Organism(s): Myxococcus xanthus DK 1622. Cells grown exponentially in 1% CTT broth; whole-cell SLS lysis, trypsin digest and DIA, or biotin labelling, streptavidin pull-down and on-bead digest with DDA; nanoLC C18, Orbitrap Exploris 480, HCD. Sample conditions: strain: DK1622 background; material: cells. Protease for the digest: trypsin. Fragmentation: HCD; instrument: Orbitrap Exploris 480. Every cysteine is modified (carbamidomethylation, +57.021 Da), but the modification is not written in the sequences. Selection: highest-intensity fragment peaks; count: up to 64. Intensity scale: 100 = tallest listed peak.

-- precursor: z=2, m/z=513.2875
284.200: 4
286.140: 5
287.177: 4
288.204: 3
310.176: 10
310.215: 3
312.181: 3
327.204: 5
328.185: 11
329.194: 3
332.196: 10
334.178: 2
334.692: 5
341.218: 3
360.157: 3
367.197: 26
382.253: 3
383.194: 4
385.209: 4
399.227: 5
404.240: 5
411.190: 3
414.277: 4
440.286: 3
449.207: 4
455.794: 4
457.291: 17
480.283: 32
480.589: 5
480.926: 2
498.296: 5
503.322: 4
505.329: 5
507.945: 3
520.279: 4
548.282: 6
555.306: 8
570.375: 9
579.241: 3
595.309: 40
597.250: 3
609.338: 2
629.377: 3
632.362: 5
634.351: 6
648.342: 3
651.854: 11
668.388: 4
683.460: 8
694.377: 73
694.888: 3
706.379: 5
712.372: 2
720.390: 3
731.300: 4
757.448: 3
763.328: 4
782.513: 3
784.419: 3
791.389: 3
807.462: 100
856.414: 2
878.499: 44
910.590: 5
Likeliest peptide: FAIVDIGYK
Match confidence: 0.99
Modified residues: none
Bonds covered: 7 of 8
Cleavage: one end was not made by the enzyme
Stretches of unproven order: Y8-K9
Matched peaks: 310.176: y2, 367.197: y3, 480.283: y4, 595.309: y5, 694.377: y6, 807.462: y7, 878.499: y8, 332.196: b3, 286.140: internal-DIG, 328.185: internal-IVD, 334.178: internal-IGY, 385.209: internal-VDIG, 399.227: internal-AIVD, 449.207: internal-DIGY